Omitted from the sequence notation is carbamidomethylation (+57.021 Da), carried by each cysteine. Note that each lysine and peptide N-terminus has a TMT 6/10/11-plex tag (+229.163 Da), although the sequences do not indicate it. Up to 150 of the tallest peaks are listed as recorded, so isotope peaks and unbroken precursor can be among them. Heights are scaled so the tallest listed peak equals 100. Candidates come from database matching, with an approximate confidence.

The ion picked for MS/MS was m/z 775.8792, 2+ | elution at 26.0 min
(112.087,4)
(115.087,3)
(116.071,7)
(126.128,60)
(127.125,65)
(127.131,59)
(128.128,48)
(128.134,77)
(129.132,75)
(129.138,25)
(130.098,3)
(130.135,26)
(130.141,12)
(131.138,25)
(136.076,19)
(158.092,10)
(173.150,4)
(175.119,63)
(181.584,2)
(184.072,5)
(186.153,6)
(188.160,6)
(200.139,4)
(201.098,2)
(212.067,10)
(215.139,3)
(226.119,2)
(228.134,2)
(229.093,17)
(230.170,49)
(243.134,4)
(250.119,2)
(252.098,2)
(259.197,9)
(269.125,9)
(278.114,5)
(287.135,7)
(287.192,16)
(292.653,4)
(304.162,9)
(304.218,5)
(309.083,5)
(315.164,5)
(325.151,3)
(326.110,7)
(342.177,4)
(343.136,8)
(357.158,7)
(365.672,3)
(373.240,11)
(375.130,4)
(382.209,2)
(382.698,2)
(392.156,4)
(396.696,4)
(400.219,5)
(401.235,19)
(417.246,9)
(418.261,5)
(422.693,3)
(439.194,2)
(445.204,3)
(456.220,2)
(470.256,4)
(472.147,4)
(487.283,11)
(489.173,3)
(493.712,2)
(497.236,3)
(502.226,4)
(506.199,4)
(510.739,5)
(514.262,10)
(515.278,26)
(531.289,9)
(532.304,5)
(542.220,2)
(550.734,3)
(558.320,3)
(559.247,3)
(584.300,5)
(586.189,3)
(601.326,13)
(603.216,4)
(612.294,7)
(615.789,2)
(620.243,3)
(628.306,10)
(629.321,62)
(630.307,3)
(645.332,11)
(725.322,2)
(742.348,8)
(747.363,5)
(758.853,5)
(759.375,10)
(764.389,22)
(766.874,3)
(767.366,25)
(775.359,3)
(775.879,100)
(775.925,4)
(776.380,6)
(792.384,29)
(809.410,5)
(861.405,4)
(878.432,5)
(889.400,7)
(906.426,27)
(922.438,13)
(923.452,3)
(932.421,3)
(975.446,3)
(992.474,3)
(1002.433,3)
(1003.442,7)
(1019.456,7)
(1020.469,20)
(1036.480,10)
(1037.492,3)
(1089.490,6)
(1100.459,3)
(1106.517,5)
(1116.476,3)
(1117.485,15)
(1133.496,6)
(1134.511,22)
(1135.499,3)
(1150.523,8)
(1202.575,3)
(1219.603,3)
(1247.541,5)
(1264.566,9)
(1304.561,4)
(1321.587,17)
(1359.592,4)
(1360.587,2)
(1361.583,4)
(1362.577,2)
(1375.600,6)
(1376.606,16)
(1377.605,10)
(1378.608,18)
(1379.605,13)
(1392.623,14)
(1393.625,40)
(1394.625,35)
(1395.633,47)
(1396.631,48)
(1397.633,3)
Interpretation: GNNNYNNNLER, probability 0.99
Formula: C60[13C]4H100N21[15N]O23
Precursor error: +0.1 ppm
Cleavages seen: 10 of 10
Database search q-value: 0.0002
Protein match: Duffy binding-like merozoite surface protein (PF3D7_1035700, Q8IJ52)
Observed mass: 1549.744 Da
Order not fixed by the main ion series: none
Matched peaks: 175.119 y1 | 304.162 y2 | 417.246 y3 | 531.289 y4 | 645.332 y5 | 759.375 y6 | 922.438 y7 | 1036.480 y8 | 1150.523 y9 | 1264.566 y10 | 287.192 b1 | 401.235 b2 | 515.278 b3 | 629.321 b4 | 792.384 b5 | 906.426 b6 | 1020.469 b7 | 1134.511 b8 | 158.092 y1-NH3 | 287.135 y2-NH3 | 400.219 y3-NH3 | 514.262 y4-NH3 | 628.306 y5-NH3 | 742.348 y6-NH3 | 1019.456 y8-NH3 | 1133.496 y9-NH3 | 1247.541 y10-NH3 | 612.294 b4-NH3 | 889.400 b6-NH3 | 1003.442 b7-NH3 | 1117.485 b8-NH3 | 259.197 a1 | 373.240 a2 | 487.283 a3 | 601.326 a4 | 764.389 a5 | 878.432 a6 | 992.474 a7 | 1106.517 a8 | 766.874 precursor-H2O^2 | 767.366 precursor-NH3^2 | 775.879 precursor^2 | 200.139 internal NL-CO | 201.098 internal NN-CO | 215.139 internal LE-CO | 228.134 internal NL | 229.093 internal NN | 243.134 internal LE | 250.119 internal NY-CO | 278.114 internal NY | 342.177 internal NNL | 343.136 internal NNN | 392.156 internal NNY | 456.220 internal NNNL | 506.199 internal NNNY | 112.087 immonium R-NH3 | 136.076 immonium Y | 230.170 cleaved tag | 126.128 reporter | 127.125 reporter | 127.131 reporter | 128.128 reporter | 128.134 reporter | 129.132 reporter | 129.138 reporter | 130.135 reporter | 130.141 reporter | 131.138 reporter | 776.380 precursor^2 isotope | 1037.492 y8 isotope

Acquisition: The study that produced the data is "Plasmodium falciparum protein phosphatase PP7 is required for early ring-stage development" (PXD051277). Sample from Plasmodium falciparum 3D7. The sample: strain: 3D7 DiCre PP7-HA:loxP; material: schizonts (saponin-lysed parasite pellet); medium: RPMI 1640 with Albumax II in human erythrocytes; extract: SMOAC phosphopeptide enrichment, basic reversed-phase fractionation; tmt channels: vehicle (DMSO) vs rapamycin-induced PP7 disruption, 5 each; fraction: fraction 4. Digestion protease: trypsin. These are HCD spectra acquired on Orbitrap Eclipse.